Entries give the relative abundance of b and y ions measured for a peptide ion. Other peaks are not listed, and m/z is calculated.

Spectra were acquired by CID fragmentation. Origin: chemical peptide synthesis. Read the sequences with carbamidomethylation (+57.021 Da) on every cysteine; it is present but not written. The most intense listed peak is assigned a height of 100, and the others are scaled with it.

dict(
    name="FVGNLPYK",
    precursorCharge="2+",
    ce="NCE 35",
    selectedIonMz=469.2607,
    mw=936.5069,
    ms2=[(247.144,26,"b2"),(407.229,7,"y3"),(418.208,1,"b4"),(520.313,2,"y4"),(531.293,3,"b5"),(634.356,2,"y5"),(691.377,100,"y6"),(790.446,4,"y7"),(791.409,2,"b7")]
)

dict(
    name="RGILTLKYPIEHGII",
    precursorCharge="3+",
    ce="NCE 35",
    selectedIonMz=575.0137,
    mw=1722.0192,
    ms2=[(245.186,1,"y2"),(327.719,1,"b6(2+)"),(389.727,7,"y7(2+)"),(391.766,9,"b7(2+)"),(439.266,7,"y4"),(440.298,4,"b4"),(471.258,17,"y8(2+)"),(473.298,49,"b8(2+)"),(521.824,100,"b9(2+)"),(535.306,7,"y9(2+)"),(541.346,7,"b5"),(642.887,7,"b11(2+)"),(654.430,31,"b6"),(681.393,4,"y6"),(698.914,1,"y12(2+)"),(711.417,29,"b12(2+)"),(739.928,31,"b13(2+)"),(778.446,47,"y7"),(782.525,27,"b7"),(783.966,9,"y14(2+)"),(796.470,33,"b14(2+)"),(941.509,19,"y8"),(945.588,6,"b8")]
)

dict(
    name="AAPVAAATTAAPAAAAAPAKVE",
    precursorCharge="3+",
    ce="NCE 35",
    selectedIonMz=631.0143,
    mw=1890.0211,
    ms2=[(240.134,3,"b3"),(247.129,4,"y2"),(272.160,2,"y5(2+)"),(339.203,3,"b4"),(343.198,1,"y7(2+)"),(375.224,3,"y3"),(378.716,2,"y8(2+)"),(410.240,5,"b5"),(414.235,2,"y9(2+)"),(446.261,2,"y4"),(449.753,2,"y10(2+)"),(481.277,11,"b6"),(498.280,14,"y11(2+)"),(533.798,20,"y12(2+)"),(543.314,100,"y5"),(552.314,14,"b7"),(569.317,17,"y13(2+)"),(614.351,40,"y6"),(619.841,15,"y14(2+)"),(653.362,9,"b8"),(670.364,14,"y15(2+)"),(685.388,20,"y7"),(705.883,11,"y16(2+)"),(741.402,12,"y17(2+)"),(754.409,18,"b9"),(756.425,10,"y8"),(776.920,3,"y18(2+)"),(822.957,13,"b20(2+)"),(825.446,18,"b10"),(826.454,10,"y19(2+)"),(827.462,4,"y9"),(872.491,99,"b21(2+)"),(874.981,5,"y20(2+)"),(896.484,15,"b11"),(898.499,3,"y10"),(993.536,2,"b12"),(995.552,4,"y11"),(1064.573,2,"b13"),(1135.611,2,"b14"),(1206.648,2,"b15"),(1348.722,3,"b17")]
)

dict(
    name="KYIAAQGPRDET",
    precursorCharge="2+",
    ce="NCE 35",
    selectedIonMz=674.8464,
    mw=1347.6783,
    ms2=[(249.108,5,"y2"),(292.166,9,"b2"),(364.135,1,"y3"),(366.706,2,"b7(2+)"),(405.250,18,"b3"),(415.232,2,"b8(2+)"),(472.725,4,"y9(2+)"),(476.287,32,"b4"),(493.283,12,"b9(2+)"),(520.236,11,"y4"),(529.267,9,"y10(2+)"),(547.324,36,"b5"),(550.796,77,"b10(2+)"),(610.799,15,"y11(2+)"),(615.317,68,"b11(2+)"),(617.289,47,"y5"),(732.404,11,"b7"),(802.369,46,"y7"),(829.457,1,"b8"),(873.406,77,"y8"),(944.443,100,"y9"),(985.558,2,"b9"),(1057.527,74,"y10"),(1100.585,5,"b10"),(1220.591,69,"y11")]
)